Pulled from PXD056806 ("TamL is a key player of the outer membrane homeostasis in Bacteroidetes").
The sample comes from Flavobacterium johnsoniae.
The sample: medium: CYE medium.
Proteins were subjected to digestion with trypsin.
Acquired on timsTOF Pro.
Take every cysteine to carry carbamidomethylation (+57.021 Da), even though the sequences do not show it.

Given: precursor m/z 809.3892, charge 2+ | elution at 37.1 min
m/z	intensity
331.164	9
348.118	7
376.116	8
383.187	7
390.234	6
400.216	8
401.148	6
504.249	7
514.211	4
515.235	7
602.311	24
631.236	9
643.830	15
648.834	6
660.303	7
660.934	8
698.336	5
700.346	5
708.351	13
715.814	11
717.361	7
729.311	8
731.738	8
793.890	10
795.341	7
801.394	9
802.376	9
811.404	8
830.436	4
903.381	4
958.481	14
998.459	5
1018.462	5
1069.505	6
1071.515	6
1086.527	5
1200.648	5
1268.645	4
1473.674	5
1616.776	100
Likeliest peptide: AMESLQEINPDKDK (very likely)
Mods: none | Calculated monoisotopic mass: 1616.7716 Da | Error: -4.8 ppm | Matched intensity: 29% | Cleavages seen: 6 of 13 | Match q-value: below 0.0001 | Neutral mass: 1616.764 Da | Residues the ladder does not order: A1-M2, S4-L5, E7-N9, P10-D11, K12-K14
Peak annotations:
ion	m/z
y3	390.234
y5	602.311
y8	958.481
y9	1086.527
y11++	643.830
y12++	708.351
b6	660.303
y6-H2O	698.336
y9-NH3	1069.505
y11-H2O	1268.645
b4-H2O	401.148
b9-H2O	998.459
int MES	348.118